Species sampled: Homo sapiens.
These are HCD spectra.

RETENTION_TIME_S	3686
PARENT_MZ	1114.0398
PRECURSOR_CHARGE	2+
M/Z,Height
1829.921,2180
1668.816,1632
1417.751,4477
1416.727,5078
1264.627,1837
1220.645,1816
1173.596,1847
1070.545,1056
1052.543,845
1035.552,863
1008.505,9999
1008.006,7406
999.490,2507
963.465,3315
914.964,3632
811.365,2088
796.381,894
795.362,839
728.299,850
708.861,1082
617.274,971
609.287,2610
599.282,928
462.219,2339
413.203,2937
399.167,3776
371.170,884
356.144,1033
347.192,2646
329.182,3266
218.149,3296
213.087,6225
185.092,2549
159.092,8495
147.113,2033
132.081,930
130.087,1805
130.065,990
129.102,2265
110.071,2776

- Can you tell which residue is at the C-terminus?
  That is lysine (K).

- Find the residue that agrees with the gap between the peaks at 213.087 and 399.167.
  That is a gap of 186.080, so it matches tryptophan (W) (residue mass 186.079).

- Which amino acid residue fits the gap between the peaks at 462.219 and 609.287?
  The two peaks differ by 147.068; this matches phenylalanine (F), residue mass 147.068.

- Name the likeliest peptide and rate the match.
  PDWPSLDSRPLPAWFDEAK
Estimated probability: 99%

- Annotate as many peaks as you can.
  [(129.102, "y1-18"), (130.087, "y1-17"), (147.113, "y1"), (159.092, "immonium W"), (185.092, "a2"), (213.087, "b2"), (218.149, "y2"), (329.182, "y3-18"), (347.192, "y3"), (371.170, "a3"), (399.167, "b3"), (413.203, "internal PSLD"), (462.219, "y4"), (609.287, "y5"), (617.274, "internal PAWFD"), (708.861, "y12^2+"), (795.362, "y6"), (811.365, "b7"), (914.964, "y16^2+"), (963.465, "y8"), (999.490, "y17-17^2+"), (1008.006, "y17^2+"), (1008.505, "y17^2+ isotope"), (1173.596, "y10"), (1264.627, "b11"), (1416.727, "y12")]

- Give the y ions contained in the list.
  y1, y2, y3, y4, y5, y6, y8, y10, y12, y16 and y17.

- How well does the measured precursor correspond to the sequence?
  The calculated m/z is 1114.0446, so the error is -4.3 ppm.